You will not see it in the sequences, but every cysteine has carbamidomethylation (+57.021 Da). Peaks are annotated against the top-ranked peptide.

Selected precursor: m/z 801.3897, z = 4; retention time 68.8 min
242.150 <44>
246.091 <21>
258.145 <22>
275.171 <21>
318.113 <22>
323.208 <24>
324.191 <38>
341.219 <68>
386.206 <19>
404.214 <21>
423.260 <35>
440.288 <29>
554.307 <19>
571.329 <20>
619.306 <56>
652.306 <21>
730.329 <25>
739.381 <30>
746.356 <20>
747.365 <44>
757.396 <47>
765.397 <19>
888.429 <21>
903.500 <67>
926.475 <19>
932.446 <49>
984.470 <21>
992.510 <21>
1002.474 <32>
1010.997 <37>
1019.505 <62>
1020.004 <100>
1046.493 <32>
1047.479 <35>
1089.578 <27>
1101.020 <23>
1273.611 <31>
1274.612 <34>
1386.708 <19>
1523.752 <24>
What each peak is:
ion	m/z
y2	275.171
y3	404.214
y5	619.306
y6	747.365
y8	932.446
y9	1046.493
y11	1273.611
y12	1386.708
y13	1523.752
y16++	926.475
y18++	1019.505
y19++	1101.020
b2	242.150
b3	341.219
b4	440.288
b5	571.329
b7	757.396
b8	888.429
b9	1002.474
y2-NH3	258.145
y3-H2O	386.206
y6-NH3	730.329
y18-NH3++	1010.997
b3-H2O	323.208
b3-NH3	324.191
b4-NH3	423.260
b5-NH3	554.307
b7-H2O	739.381
b9-H2O	984.470
int MN	246.091
int MGE	318.113
y18++ 13C	1020.004
y11 13C	1274.612
First choice: QLVVMGEMNYGENTIHININGQQSQEQK (99%)
Chemical formula: C134H216N40O47S2
Precursor mass error: +3.6 ppm
Share of listed intensity explained: 84%
Backbone bonds with an ion: 18 of 27
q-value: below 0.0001
Observed mass: 3201.530 Da
Order not fixed by the main ion series: Q1-L2, G6-E7, G11-E12, N13-I15, N18-I19, G21-Q22, S24-Q25, Q27-K28

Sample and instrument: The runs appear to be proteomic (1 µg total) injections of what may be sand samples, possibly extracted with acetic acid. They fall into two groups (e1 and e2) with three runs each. The protease used was trypsin. Fragmentation used: HCD.